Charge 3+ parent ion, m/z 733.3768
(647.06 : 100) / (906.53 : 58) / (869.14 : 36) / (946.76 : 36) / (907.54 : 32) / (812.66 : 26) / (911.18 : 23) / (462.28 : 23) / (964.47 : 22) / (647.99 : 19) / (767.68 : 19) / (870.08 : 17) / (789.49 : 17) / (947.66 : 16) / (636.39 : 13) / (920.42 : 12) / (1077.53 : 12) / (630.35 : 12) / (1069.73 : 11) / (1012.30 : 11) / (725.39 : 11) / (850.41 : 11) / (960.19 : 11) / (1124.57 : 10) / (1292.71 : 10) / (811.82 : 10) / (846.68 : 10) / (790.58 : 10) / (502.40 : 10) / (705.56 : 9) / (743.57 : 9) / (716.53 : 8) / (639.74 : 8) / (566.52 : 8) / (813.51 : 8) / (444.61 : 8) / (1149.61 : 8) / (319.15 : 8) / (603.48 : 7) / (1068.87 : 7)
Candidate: (cam)-VRTDITYPAGFMDVISIDK
Reliability: 65%
Could also be: VRTD(cam)ITYPAGFMDVISIDK (prob. 5%)
Fragment ions, taking the likeliest candidate:
462.28: y4+
502.40: b8++
566.52: b10++
639.74: b11++
647.06: y12++
705.56: b12++
725.39: b6-H2O+
743.57: b6+
789.49: y7+
790.58: y7+ iso1
812.66: b14++
869.14: b15++
906.53: b7+
907.54: b7+ iso1
920.42: y8+
960.19: b17-H2O++
1124.57: y10+
1292.71: y12+

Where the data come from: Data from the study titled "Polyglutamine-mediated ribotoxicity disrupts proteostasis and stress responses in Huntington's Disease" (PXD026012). Species listed for the study: Homo sapiens and Mus musculus. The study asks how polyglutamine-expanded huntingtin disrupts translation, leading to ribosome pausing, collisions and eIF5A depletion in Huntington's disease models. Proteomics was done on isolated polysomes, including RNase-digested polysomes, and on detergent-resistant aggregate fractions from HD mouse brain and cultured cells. Experimental condition: method: CID, ion trap MS/MS peak list (MaxQuant). Digestion: trypsin. The fragment scans are low resolution (about ±0.5 m/z).